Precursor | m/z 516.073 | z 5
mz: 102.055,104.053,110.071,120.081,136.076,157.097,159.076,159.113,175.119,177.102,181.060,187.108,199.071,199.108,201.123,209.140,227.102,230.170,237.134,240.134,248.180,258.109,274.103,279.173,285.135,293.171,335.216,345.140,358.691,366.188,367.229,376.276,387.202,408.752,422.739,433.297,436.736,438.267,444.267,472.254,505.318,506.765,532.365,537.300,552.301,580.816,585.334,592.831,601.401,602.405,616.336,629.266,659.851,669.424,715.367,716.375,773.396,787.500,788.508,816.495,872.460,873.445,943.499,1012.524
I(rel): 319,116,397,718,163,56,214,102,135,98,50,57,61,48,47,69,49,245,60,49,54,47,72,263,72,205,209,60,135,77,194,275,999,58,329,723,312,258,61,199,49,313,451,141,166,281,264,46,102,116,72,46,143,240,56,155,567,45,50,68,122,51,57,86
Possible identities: {"(+229.16)-HAFMGVASVESASGEAFHVGK(+229.16)": "secure, 99%"}
Formula: C109[13C]8H180N28[15N]2O33S
Matched intensity: 82%
From protein: Alpha-2-HS-glycoprotein (AHSG, A0A8C0P2U0)
Residues: 316-336
Order not shown by the fragments: S8-E10, G14-E15
Fragment annotation:
102.055	immonium E
104.053	immonium M
110.071	immonium H
120.081	immonium F
157.097	GV internal
159.076	AS internal
159.113	SV-CO internal
187.108	SV internal
209.140	HV-CO internal
230.170	whole tag
237.134	HV internal
258.109	GEA internal
274.103	SGE internal
285.135	FH internal
293.171	b3(2+)
335.216	y4(2+)
345.140	ASGE internal
358.691	b4(2+)
367.229	b1
376.276	y1
387.202	b5(2+)
408.752	y5(2+)
433.297	y2
436.736	b6(2+)
438.267	b2
444.267	y6(2+)
472.254	b7(2+)
506.765	b8-H2O(2+)
532.365	y3
537.300	y8(2+)
580.816	y9(2+)
585.334	b3
616.336	y10(2+)
659.851	y11(2+)
669.424	y4
715.367	y12-H2O(2+)
716.375	b4
773.396	b5
816.495	y5
872.460	b6
943.499	b7
1012.524	b8-H2O

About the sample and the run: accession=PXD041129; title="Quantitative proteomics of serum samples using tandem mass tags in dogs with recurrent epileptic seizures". Organism: Canis lupus. Proteins were proteolysed with trypsin. MS used: Q Exactive.